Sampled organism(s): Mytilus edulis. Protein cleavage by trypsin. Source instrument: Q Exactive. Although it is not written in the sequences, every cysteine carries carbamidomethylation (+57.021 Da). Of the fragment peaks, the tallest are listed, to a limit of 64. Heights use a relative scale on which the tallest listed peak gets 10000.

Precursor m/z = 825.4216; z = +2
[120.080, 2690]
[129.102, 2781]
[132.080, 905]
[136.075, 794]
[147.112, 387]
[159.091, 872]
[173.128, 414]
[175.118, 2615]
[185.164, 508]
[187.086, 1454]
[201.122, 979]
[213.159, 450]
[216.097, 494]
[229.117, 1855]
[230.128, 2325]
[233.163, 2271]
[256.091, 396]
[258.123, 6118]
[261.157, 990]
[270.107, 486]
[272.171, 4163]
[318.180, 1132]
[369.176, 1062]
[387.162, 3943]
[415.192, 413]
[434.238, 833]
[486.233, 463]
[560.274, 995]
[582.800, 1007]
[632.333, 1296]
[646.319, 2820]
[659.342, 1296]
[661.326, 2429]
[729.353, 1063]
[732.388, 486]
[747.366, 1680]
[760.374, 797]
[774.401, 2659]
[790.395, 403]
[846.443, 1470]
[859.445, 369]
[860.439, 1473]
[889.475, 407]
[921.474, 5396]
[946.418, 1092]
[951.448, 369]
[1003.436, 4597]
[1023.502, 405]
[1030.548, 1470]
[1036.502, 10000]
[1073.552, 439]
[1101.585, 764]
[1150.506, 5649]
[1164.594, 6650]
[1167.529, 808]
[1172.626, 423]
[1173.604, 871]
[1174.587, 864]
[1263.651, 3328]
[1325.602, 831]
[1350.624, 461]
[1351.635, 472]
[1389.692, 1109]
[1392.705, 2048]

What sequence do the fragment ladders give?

The precursor's neutral mass is 1648.829 Da, given m/z 825.4216 and charge 2+.

The y series is read from the C-terminus and starts from water plus a proton (19.018):
y1 175.118: +156.100 = R
y ion 560.274: +385.156 = a gap, left open
y ion 661.326: +101.052 = T
y ion 774.401: +113.075 = L/I
y ion 921.474: +147.073 = F
y ion 1036.502: +115.028 = D
y ion 1164.594: +128.092 = K
y ion 1263.651: +99.057 = V
y ion 1392.705: +129.054 = E
Step from the last y ion to MH+: 257.13 = tentatively A + W, or E + K, or R + T, order unknown

b ladder (N-terminus first), start = proton (1.007):
b2 258.123: +257.116 = tentatively A + W, or E + Q, order unknown
b3 387.162: +129.039 = E
b4 486.233: +99.071 = V
b6 729.353: +243.120 = tentatively D + K, or G + W, or R + S, order unknown

What the steps support is [257.116 Da]EVKDFLT[385.156 Da]R; they leave the rest open. Any L could be I.

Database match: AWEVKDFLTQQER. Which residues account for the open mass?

257.116 = AW (calculated 257.116)
385.156 = QQE (calculated 385.160)
Whole peptide: calculated 1648.821 Da, measured 1648.829.

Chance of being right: 99%
Fragment ions: {"y8+": 1036.502, "y9+": 1164.594, "b2+": 258.123, "y7+": 921.474, "b3+": 387.162, "y10+": 1263.651, "F immonium": 120.080, "y6+": 774.401, "y1+": 175.118, "y5+": 661.326, "a2+": 230.128, "internal FL-CO": 233.163, "y11+": 1392.705, "internal EV": 229.117, "y10++": 632.333, "b6+": 729.353, "y9++": 582.800, "y4+": 560.274, "internal FL": 261.157, "internal EV-CO": 201.122, "W immonium": 159.091, "b4+": 486.233, "y3-NH3+": 415.192}